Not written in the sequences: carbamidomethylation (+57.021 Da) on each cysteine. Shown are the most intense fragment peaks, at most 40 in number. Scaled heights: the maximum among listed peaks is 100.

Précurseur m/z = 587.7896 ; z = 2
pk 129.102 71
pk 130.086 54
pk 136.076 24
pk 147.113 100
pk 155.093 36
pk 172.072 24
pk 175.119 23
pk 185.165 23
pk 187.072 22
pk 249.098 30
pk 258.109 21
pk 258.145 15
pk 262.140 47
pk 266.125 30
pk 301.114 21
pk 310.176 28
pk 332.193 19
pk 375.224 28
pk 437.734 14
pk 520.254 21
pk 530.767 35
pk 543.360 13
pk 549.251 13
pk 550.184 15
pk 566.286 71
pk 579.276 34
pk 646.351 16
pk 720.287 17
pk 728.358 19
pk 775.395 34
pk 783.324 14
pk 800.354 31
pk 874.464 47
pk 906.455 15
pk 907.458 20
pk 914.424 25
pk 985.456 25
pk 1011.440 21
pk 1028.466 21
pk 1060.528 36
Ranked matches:
1. [+43.0058]-AGEVERDLDK	confident, 99%
Elemental formula: C47H79N15O20 | Calculated monoisotopic mass: 1173.5626 Da | Error: +1.8 ppm | Intensity explained: 57% | Bond coverage: 8 of 9 | Order taken from the database: R6-D7
Peak annotations: y1-H2O at 129.10 | y1-NH3 at 130.09 | y1 at 147.11 | b2 at 172.07 | internal-GE at 187.07 | y2 at 262.14 | b3 at 301.11 | y3 at 375.22 | y7++ at 437.73 | y9++ at 530.77 | prec-NH3++ at 579.28 | y5 at 646.35 | y6 at 775.40 | b7-NH3 at 783.32 | b7 at 800.35 | y7 at 874.46 | b9-NH3 at 1011.44 | b9 at 1028.47 | y9 at 1060.53

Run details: The material is from Homo sapiens. Experimental condition: clinical group: histologically normal; time: adult; material: monocytes; extract: basic reversed-phase peptide fractionation; method: basic reversed-phase fractionation, LTQ Orbitrap Elite; fraction: 02. The proteins had been digested by trypsin. Fragmentation = HCD.